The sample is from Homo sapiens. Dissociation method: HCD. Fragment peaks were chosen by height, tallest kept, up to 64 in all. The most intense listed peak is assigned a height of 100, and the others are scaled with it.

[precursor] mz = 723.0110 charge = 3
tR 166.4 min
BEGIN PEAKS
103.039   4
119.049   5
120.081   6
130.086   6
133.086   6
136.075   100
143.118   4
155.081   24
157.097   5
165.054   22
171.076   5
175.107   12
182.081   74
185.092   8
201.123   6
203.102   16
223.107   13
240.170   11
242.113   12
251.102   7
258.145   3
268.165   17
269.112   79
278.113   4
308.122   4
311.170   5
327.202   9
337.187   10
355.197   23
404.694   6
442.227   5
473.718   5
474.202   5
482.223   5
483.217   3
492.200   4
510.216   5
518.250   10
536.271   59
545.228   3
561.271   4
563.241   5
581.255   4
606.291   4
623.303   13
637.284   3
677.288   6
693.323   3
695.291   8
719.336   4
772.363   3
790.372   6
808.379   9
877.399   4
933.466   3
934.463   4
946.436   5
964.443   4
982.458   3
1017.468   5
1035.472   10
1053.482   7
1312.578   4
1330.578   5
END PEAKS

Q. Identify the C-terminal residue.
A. Residue: tyrosine (Y).

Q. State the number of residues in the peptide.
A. The peptide is 23 residues long.

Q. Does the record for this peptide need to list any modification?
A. Negative.

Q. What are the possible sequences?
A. TTSGYAGGLSSAYGGLTSPGLSY
P(correct): 99%
Other candidates: none close

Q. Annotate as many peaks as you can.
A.
imm Y	136.075
int. PG	155.081
a2	175.107
y1	182.081
b2-H2O	185.092
int. LS	201.123
b2	203.102
int. SPG	242.113
y2-H2O	251.102
int. GLS	258.145
int. PGL	268.165
y2	269.112
int. YGG	278.113
int. SGY	308.122
int. SPGL	355.197
a5	482.223
b5	510.216
y5	536.271
b6-H2O	563.241
b6	581.255
y6	623.303
b8-H2O	677.288
b8	695.291
b9-H2O	790.372
b9	808.379
b10-H2O	877.399
y10-H2O	933.466
y10-H2O isotope	934.463
b11-H2O	964.443
b12-H2O	1035.472
b12	1053.482
b15-H2O	1312.578
b15	1330.578

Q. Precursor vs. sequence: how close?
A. Calculation gives m/z 723.0112, hence an error of -0.2 ppm.

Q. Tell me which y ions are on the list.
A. y1, y2, y5 and y6.

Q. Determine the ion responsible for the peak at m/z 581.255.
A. At m/z 581.255 the ion is b6, which denotes the first 6 residues (TTSGYA), charge 1+.